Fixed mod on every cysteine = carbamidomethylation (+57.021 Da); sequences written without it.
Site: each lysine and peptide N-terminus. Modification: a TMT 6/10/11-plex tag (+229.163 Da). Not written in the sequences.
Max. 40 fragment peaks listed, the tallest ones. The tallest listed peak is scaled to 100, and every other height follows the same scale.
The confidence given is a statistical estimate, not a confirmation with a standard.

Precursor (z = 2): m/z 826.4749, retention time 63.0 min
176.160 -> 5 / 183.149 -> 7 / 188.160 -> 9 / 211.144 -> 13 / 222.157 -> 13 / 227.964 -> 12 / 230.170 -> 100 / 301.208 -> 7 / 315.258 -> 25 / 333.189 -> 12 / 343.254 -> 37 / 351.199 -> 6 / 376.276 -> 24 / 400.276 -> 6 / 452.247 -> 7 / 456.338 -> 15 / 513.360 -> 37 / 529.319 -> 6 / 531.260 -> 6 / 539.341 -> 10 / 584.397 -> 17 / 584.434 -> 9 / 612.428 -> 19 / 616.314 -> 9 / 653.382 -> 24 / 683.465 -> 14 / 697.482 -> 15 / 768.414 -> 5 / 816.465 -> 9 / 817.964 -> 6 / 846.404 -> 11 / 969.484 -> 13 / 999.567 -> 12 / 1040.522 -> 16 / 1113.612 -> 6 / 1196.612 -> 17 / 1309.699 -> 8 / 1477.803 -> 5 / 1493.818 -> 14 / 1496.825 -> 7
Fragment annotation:
230.170	whole tag
513.360	b3
343.254	b1
315.258	a1
376.276	y1
653.382	y3
612.428	b4
1196.612	y9
1040.522	y7
456.338	b2
683.465	b5
969.484	y6
999.567	b8
539.341	y2
584.434	a4
1309.699	y10
817.964	precursor-NH3++
1113.612	b9
768.414	y4
Top hit: LLGVASNDNYK, very high, 99%
Mods: only the fixed ones; Formula: C68[13C]8H124N16[15N]2O22; Bonds covered: 9 of 10; Observed mass: 1650.935 Da; Order taken from the database: S6-N7

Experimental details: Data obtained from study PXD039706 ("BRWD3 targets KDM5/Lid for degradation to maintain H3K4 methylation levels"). Biological source: Drosophila melanogaster. Experimental condition: material: embryos; time: 18-24 h after egg laying; extract: anti-HA immunoprecipitation; mixed conditions: BRWD3-HA IP and Oregon-R control IP, 3 replicates each. Protease used: trypsin. Fragment spectra were generated by HCD and measured on Orbitrap Fusion.